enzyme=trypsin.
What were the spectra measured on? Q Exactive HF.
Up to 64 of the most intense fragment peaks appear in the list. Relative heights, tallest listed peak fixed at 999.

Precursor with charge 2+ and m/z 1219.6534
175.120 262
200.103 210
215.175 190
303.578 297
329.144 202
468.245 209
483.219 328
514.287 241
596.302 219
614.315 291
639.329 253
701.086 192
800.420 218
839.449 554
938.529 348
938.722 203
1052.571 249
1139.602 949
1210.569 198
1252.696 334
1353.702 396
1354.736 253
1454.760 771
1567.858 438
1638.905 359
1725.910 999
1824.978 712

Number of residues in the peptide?
Length: 23 residues.

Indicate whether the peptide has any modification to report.
No reportable modification.

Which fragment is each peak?
y5 639.329, y7 839.449, y8 938.529, y9 1052.571, y10 1139.602, y11 1252.696, y12 1353.702, y13 1454.760, y14 1567.858, y15 1638.905, y16 1725.910, y17 1824.978, b2 200.103, b6 614.315, b8 800.420, b5-18 483.219, b6-18 596.302, int. QAE 329.144

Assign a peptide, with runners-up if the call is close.
AQAETIVSALTTLSNVSLDTIYK
Confidence in the match: 0.99

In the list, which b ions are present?
b2, b6 and b8.

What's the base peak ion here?
For m/z 1725.910, the assignment is y16: the last 16 residues (SALTTLSNVSLDTIYK), charge 1+.